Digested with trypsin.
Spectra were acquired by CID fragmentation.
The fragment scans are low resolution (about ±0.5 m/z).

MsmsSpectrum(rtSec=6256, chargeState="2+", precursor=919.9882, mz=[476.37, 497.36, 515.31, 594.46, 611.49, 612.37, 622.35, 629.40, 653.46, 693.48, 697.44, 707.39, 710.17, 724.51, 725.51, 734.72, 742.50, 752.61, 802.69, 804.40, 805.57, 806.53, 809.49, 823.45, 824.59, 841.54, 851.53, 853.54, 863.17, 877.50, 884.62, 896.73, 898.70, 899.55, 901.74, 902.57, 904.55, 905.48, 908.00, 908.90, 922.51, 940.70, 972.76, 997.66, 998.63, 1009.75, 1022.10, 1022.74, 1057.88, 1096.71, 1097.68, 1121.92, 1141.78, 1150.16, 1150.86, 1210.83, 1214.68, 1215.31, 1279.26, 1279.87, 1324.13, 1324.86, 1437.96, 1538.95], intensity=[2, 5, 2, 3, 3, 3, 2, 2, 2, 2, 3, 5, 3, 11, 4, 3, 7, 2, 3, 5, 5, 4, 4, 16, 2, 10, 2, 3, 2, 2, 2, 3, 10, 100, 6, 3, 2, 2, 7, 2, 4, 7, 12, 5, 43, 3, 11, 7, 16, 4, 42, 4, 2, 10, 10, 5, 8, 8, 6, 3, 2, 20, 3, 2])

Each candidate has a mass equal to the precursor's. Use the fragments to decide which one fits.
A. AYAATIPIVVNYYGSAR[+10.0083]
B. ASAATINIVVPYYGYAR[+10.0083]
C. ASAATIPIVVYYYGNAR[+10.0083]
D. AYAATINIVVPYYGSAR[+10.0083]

B, i.e. ASAATINIVVPYYGYAR[+10.0083]. Looking at matched b and y ions, we get 2 for A, 16 for B, 9 for C and 4 for D.

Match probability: 0.99
Peak identities: 899.55 = y7 | 998.63 = y8 | 1097.68 = y9 | 1324.86 = y11 | 823.45 = b9-H2O | 724.51 = b8-H2O | 841.54 = b9 | 940.70 = b10 | 742.50 = b8 | 1210.83 = y10 | 497.36 = b6-H2O | 1437.96 = y12 | 611.49 = b7-H2O | 1009.75 = a11 | 884.62 = y16²⁺ | 1538.95 = y13 | 515.31 = b6 | 629.40 = b7 | 622.35 = y5-NH3 | 476.37 = y4